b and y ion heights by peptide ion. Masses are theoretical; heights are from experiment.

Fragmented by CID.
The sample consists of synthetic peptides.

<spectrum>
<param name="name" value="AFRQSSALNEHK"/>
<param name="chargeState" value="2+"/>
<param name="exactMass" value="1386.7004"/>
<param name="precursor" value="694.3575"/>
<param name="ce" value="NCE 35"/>
<mzs>284.1717 375.2139 503.2725 527.2573 552.7753 585.3047 590.3045 621.3047 640.3413 658.8389 677.3365 711.3784 748.3737 798.4105 861.4577 885.4424 975.5007 1013.5010 1104.5432 1241.6022</mzs>
<intensities>17 7 2 7 7 5 5 86 10 2 19 5 12 2 24 5 26 5 100 17</intensities>
<ann>"y2" "b3" "b4" "y4" "b10++" "y10++" "b5" "b11++" "y5" "y11++" "b6" "y6" "b7" "y7" "b8" "y8" "b9" "y9" "b10" "b11"</ann>
</spectrum>

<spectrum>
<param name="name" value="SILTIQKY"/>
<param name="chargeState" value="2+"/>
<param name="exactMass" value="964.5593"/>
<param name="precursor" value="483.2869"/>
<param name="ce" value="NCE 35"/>
<mzs>182.0812 201.1234 310.1761 314.2074 383.2289 392.7500 415.2551 438.2347 439.7709 528.3392 551.3188 652.3665 656.3978 765.4505 784.4927</mzs>
<intensities>35 38 20 21 27 21 14 19 1 9 17 51 18 100 55</intensities>
<ann>"y1" "b2" "y2" "b3" "y6++" "b7++" "b4" "y3" "y7++" "b5" "y4" "y5" "b6" "y6" "b7"</ann>
</spectrum>

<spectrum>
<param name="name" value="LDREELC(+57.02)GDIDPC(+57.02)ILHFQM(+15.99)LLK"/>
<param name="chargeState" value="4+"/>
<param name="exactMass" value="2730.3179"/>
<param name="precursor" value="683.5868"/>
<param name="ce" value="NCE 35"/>
<mzs>229.1183 257.6346 378.6980 385.2194 386.8950 398.2253 440.2385 458.7133 472.5894 487.2240 510.9318 514.2620 523.2968 544.7375 548.6265 579.8388 586.9688 601.2795 605.9759 643.3046 646.3012 648.3749 658.7930 659.8541 697.0142 707.3194 708.3806 738.0103 740.0283 756.3887 765.8940 783.0425 787.0220 787.3347 795.4433 822.4360 824.7167 835.0762 843.8767 862.4114 873.4186 879.9495 900.4188 908.4602 916.4193 932.5023 968.9482 973.4407 988.4756 1045.5863 1088.4677</mzs>
<intensities>1 2 5 3 4 2 1 19 12 5 4 2 1 19 4 2 2 15 11 14 13 4 15 53 3 1 88 4 2 22 64 2 7 5 16 31 3 4 6 3 6 23 2 100 9 7 2 2 22 2 8</intensities>
<ann>"b2" "b4++" "b6++" "b3" "y9+++" "y6++" "y10+++" "b7++" "y11+++" "b8++" "y12+++" "b4" "y8++" "b9++" "y13+++" "y9++" "y14+++" "b10++" "y15+++" "b5" "b16+++" "y5" "b11++" "y10++" "y17+++" "b12++" "y11++" "b18+++" "y18+++" "b6" "y12++" "y19+++" "b19+++" "b13++" "y6" "y13++" "b20+++" "y20+++" "b14++" "b21+++" "y21+++" "y14++" "b15++" "y15++" "b7" "y7" "b16++" "b8" "y16++" "y8" "b9"</ann>
</spectrum>

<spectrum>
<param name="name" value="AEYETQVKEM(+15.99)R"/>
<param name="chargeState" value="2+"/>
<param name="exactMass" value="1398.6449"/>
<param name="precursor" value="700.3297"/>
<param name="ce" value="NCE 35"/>
<mzs>201.0870 322.1544 364.1503 451.1969 454.2369 493.1929 518.7582 579.2919 594.2406 600.2899 664.8112 678.3604 722.2991 806.4189 821.3676 907.4666 949.4625 1036.5092 1078.5051 1199.5725 1225.5405</mzs>
<intensities>3 28 11 28 24 5 12 45 5 100 10 43 14 17 24 62 3 5 42 8 6</intensities>
<ann>"b2" "y2" "b3" "y3" "y7++" "b4" "y8++" "y4" "b5" "y9++" "y10++" "y5" "b6" "y6" "b7" "y7" "b8" "y8" "b9" "y9" "b10"</ann>
</spectrum>

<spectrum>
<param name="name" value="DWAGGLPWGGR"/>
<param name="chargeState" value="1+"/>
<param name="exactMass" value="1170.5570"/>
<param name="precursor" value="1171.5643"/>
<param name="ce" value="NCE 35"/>
<mzs>572.2939 742.3995 799.4210 870.4581 1056.5374</mzs>
<intensities>3 1 2 2 100</intensities>
<ann>"y5" "y7" "y8" "y9" "y10"</ann>
</spectrum>

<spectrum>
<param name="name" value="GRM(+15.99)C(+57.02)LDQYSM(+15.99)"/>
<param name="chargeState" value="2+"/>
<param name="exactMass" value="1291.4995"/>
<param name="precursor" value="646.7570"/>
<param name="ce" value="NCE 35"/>
<mzs>214.1299 253.0853 361.1653 416.1486 521.1959 544.2072 564.2341 618.2463 634.2800 659.2341 749.3069 772.3182 877.3655 932.3488 1040.4288 1079.3843 1127.4608</mzs>
<intensities>3 53 4 47 8 20 24 2 51 15 46 4 76 3 100 6 52</intensities>
<ann>"b2" "y2" "b3" "y3" "b4" "y4" "b9++" "y9++" "b5" "y5" "b6" "y6" "b7" "y7" "b8" "y8" "b9"</ann>
</spectrum>

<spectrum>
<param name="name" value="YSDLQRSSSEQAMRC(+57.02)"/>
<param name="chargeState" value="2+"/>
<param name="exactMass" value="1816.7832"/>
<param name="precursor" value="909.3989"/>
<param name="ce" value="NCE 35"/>
<mzs>335.1496 366.1296 466.1901 537.2272 606.2664 641.2889 665.2858 670.2957 726.8378 763.3734 784.3512 794.3284 820.3783 827.8672 850.4053 881.3604 937.4374 968.3925 1024.4694 1055.4244 1153.5120 1281.5706 1339.5841 1352.6077</mzs>
<intensities>2 2 1 3 2 2 11 4 100 5 9 1 20 1 3 4 2 4 1 14 12 1 1 3</intensities>
<ann>"y2" "b3" "y3" "y4" "y10++" "b11++" "y5" "y11++" "y12++" "b6" "y13++" "y6" "b14++" "y14++" "b7" "y7" "b8" "y8" "b9" "y9" "b10" "b11" "y11" "b12"</ann>
</spectrum>

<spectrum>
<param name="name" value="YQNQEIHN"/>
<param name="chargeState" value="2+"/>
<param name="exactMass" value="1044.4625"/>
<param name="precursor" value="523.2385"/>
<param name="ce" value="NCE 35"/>
<mzs>270.1197 292.1292 383.2037 406.1721 441.7068 457.2118 512.2463 534.2307 640.3049 663.2733 754.3478 776.3574 882.4064 913.4163</mzs>
<intensities>18 49 14 5 8 17 18 5 11 9 100 9 3 2</intensities>
<ann>"y2" "b2" "y3" "b3" "y7++" "b7++" "y4" "b4" "y5" "b5" "y6" "b6" "y7" "b7"</ann>
</spectrum>

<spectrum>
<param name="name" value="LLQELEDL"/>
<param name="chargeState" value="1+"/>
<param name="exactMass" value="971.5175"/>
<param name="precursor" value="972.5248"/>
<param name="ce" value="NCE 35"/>
<mzs>355.2340 484.2766 489.2555 597.3607 618.2981 726.4033 746.3567 841.4302 859.4407</mzs>
<intensities>4 18 2 42 7 62 18 100 5</intensities>
<ann>"b3" "b4" "y4" "b5" "y5" "b6" "y6" "b7" "y7"</ann>
</spectrum>

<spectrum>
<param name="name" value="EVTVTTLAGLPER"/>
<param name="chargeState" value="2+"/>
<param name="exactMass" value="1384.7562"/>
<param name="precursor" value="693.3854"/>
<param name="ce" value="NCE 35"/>
<mzs>304.1616 330.1660 401.2143 429.2344 514.2984 528.8060 530.2820 571.3198 579.3299 628.8641 631.3297 642.3569 744.4138 755.4410 815.4509 856.4887 872.4724 957.5364 985.5565 1056.6047 1157.6525</mzs>
<intensities>2 2 100 2 28 2 4 77 5 3 3 41 11 14 24 12 12 25 48 6 8</intensities>
<ann>"y2" "b3" "y3" "b4" "y4" "y10++" "b5" "y5" "y11++" "y12++" "b6" "y6" "b7" "y7" "b8" "y8" "b9" "y9" "b10" "y10" "y11"</ann>
</spectrum>

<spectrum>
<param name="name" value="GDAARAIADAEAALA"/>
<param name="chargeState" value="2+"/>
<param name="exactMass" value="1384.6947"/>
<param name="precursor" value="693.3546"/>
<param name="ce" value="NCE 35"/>
<mzs>274.1761 345.2133 456.7303 471.2310 521.2516 536.2933 542.2681 545.2930 556.7702 592.2888 607.3304 648.8307 655.3522 660.3199 664.8439 726.3893 731.3570 841.4163 844.4411 912.4534 915.4782 1041.4960 1112.5331 1183.5702</mzs>
<intensities>2 2 2 4 8 2 6 1 43 35 1 100 9 7 7 6 3 4 3 1 1 6 18 11</intensities>
<ann>"y3" "y4" "b10++" "b5" "b11++" "y11++" "b6" "y6" "b12++" "b13++" "y13++" "b14++" "b7" "y7" "y14++" "b8" "y8" "b9" "y9" "b10" "y10" "b11" "b12" "b13"</ann>
</spectrum>

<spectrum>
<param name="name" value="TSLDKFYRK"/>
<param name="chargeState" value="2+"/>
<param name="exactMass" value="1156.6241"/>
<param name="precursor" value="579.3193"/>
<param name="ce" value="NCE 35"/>
<mzs>189.0870 302.1711 303.2139 371.2239 417.1980 428.7374 466.2773 485.2794 506.2665 528.7955 545.2930 613.3456 692.3614 741.4406 855.4247 856.4676 969.5516 1011.5258</mzs>
<intensities>12 4 7 21 45 13 32 89 72 43 7 100 11 100 5 47 12 9</intensities>
<ann>"b2" "b3" "y2" "y5++" "b4" "y6++" "y3" "y7++" "b8++" "y8++" "b5" "y4" "b6" "y5" "b7" "y6" "y7" "b8"</ann>
</spectrum>

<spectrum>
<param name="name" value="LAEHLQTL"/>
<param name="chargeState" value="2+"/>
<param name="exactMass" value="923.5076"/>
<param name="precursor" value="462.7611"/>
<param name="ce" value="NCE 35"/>
<mzs>132.1019 185.1284 233.1496 314.1711 346.6899 361.2082 370.7005 397.2138 406.2191 451.2299 474.2922 564.3140 611.3511 692.3726 740.3937 793.4203 811.4308</mzs>
<intensities>3 9 59 2 4 4 1 43 4 5 1 14 2 100 14 49 7</intensities>
<ann>"y1" "b2" "y2" "b3" "b6++" "y3" "y6++" "b7++" "y7++" "b4" "y4" "b5" "y5" "b6" "y6" "b7" "y7"</ann>
</spectrum>

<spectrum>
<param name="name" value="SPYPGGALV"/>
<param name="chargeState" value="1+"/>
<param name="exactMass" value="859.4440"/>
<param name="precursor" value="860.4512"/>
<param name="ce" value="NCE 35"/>
<mzs>502.2296 513.3031 559.2511 630.2882 676.3665 743.3723 773.4192</mzs>
<intensities>2 100 12 21 46 44 2</intensities>
<ann>"b5" "y6" "b6" "b7" "y7" "b8" "y8"</ann>
</spectrum>